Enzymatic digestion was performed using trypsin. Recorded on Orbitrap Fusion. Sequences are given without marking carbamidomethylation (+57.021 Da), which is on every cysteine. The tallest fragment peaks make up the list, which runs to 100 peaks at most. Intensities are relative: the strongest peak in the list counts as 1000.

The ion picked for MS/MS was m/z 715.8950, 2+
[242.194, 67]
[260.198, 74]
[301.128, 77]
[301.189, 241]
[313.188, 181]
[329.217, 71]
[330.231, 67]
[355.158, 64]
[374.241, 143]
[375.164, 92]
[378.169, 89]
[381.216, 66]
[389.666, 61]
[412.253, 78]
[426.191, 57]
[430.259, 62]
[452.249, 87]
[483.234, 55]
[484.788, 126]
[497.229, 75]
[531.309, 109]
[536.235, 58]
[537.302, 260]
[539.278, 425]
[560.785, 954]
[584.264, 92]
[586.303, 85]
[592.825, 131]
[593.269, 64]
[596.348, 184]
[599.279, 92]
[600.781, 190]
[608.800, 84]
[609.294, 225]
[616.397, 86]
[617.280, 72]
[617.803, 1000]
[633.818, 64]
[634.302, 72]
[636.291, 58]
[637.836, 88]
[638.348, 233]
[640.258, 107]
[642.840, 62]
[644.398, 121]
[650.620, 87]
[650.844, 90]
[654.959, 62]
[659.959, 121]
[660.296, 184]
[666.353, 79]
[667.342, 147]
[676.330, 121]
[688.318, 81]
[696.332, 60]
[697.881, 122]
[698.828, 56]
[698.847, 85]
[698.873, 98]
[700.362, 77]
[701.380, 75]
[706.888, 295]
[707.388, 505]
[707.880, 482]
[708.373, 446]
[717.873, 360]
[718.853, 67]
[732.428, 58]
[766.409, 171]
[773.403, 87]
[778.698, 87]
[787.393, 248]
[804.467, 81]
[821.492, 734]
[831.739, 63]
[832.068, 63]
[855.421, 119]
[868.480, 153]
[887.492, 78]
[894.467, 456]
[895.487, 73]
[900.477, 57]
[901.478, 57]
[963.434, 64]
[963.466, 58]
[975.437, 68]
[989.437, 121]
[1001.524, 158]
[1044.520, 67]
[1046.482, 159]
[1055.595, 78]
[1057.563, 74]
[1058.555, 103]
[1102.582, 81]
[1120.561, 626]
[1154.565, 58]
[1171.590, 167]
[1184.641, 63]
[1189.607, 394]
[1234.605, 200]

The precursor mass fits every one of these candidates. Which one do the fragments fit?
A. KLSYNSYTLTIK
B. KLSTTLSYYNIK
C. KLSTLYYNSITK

B
Matched b and y ions by option: 7 for A, 17 for B and 6 for C.

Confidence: almost certain, 99%
Peak identities: 260.20 [y2], 329.22 [b3], 374.24 [y3], 412.25 [b4-H2O], 430.26 [b4], 531.31 [b5], 537.30 [y4], 586.30 [b10 2+], 616.40 [a6], 642.84 [b11 2+], 644.40 [b6], 700.36 [y5], 706.89 [parent-H2O 2+], 707.39 [parent-NH3 2+], 787.39 [y6], 900.48 [y7], 901.48 [y7 iso1], 1001.52 [y8], 1057.56 [b9], 1102.58 [y9], 1154.57 [b10-NH3], 1171.59 [b10], 1189.61 [y10]
Probably mixed in: VVNPEQQVSASFK/2 at m/z 716.87, with 313.19 [b3], 452.25 [y4], 539.28 [b5], 638.35 [y6], 667.34 [b6], 766.41 [y7], 894.47 [b8], 1120.56 [y10], 1234.61 [y11]